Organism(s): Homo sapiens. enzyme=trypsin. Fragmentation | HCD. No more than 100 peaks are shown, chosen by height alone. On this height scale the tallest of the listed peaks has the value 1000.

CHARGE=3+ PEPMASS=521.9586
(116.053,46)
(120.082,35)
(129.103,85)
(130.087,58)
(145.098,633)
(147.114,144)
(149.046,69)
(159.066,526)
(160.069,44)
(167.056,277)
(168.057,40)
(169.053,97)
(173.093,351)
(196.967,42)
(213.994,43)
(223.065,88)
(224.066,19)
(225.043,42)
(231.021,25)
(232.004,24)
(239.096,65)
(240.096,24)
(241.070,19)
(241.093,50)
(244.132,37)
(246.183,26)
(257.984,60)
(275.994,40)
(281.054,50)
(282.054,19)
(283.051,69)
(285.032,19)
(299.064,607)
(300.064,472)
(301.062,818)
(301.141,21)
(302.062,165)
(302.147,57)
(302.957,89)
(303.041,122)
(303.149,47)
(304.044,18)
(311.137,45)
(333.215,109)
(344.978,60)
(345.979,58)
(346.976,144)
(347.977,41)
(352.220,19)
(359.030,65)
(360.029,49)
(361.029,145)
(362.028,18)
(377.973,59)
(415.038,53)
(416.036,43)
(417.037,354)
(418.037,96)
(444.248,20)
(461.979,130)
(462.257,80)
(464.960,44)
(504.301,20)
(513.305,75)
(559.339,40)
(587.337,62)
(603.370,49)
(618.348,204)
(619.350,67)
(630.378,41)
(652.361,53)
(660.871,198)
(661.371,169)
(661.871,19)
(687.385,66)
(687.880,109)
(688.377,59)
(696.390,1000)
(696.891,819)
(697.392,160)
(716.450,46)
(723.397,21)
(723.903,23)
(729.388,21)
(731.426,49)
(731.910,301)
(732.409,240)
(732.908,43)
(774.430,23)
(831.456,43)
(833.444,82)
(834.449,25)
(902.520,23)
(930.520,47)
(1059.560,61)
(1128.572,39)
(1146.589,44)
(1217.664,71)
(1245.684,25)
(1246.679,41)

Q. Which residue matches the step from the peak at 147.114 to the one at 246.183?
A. Peak-to-peak difference 99.069; matches valine (V), residue mass 99.068.

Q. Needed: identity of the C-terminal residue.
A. K, that is, lysine.

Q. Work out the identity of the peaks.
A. 696.390 (y13++) | 696.891 (y13++ isotope) | 145.098 (a2) | 173.093 (b2) | 731.910 (y14++) | 732.409 (y14++ isotope) | 660.871 (y12++) | 661.371 (y12++ isotope) | 697.392 (y13++ 2nd isotope) | 147.114 (y1) | 687.880 (y13-NH3++) | 333.215 (y3) | 129.103 (y1-H2O) | 833.444 (y8) | 462.257 (y4) | 687.385 (y13-H2O++) | 587.337 (y11++) | 688.377 (y13-NH3++ isotope) | 130.087 (y1-NH3) | 652.361 (y12-NH3++) | 731.426 (b7) | 732.908 (y14++ 2nd isotope) | 244.132 (b3) | 120.082 (imm F) | 246.183 (y2) | 834.449 (y8 isotope) | 723.903 (y14-NH3++ isotope) | 723.397 (y14-NH3++) | 729.388 (y7-NH3) | 444.248 (y4-H2O) | 661.871 (y12++ 2nd isotope)

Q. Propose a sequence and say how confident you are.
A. TAAFRALSQGVESVK
How sure: 99%

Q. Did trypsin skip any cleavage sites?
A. Yes, 1: after R5.